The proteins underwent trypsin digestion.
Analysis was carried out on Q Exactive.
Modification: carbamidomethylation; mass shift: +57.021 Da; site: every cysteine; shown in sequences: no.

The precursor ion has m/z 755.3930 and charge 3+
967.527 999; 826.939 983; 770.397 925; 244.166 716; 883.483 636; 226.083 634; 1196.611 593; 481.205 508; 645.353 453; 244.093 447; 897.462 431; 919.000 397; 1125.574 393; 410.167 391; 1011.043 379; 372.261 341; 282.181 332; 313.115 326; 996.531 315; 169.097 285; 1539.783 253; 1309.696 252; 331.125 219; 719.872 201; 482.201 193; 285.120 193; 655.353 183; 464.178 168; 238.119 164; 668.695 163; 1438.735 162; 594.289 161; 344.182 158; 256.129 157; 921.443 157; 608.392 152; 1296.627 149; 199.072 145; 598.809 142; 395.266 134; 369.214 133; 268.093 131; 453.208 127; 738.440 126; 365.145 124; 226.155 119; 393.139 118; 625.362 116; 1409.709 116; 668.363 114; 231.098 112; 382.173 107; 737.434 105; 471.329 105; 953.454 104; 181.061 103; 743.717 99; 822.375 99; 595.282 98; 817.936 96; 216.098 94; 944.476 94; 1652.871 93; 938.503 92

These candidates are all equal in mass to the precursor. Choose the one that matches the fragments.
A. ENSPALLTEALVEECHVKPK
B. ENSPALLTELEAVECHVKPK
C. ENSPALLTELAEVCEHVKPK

(C)

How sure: almost certain
Peak labels: 967.527 = y17^2 | 826.939 = y14^2 | 770.397 = y13^2 | 244.166 = y2 | 883.483 = y15^2 | 226.083 = b2-H2O | 1196.611 = y10 | 481.205 = b5-H2O | 645.353 = y17^3 | 244.093 = b2 | 897.462 = y7 | 919.000 = y16^2 | 1125.574 = y9 | 410.167 = b4-H2O | 1011.043 = y18^2 | 372.261 = y3 | 282.181 = internal PAL | 313.115 = b3-H2O | 996.531 = y8 | 169.097 = internal PA | 1539.783 = y13 | 1309.696 = y11 | 331.125 = b3 | 719.872 = y12^2 | 655.353 = y11^2 | 238.119 = internal SPA-H2O | 1438.735 = y12 | 594.289 = b6-H2O | 344.182 = internal LTE | 256.129 = internal SPA | 608.392 = y5 | 598.809 = y10^2 | 395.266 = internal PALL | 369.214 = internal SPAL | 226.155 = y2-H2O | 231.098 = internal TE | 737.434 = y6 | 471.329 = y4 | 817.936 = y14-H2O^2 | 216.098 = a2 | 1652.871 = y14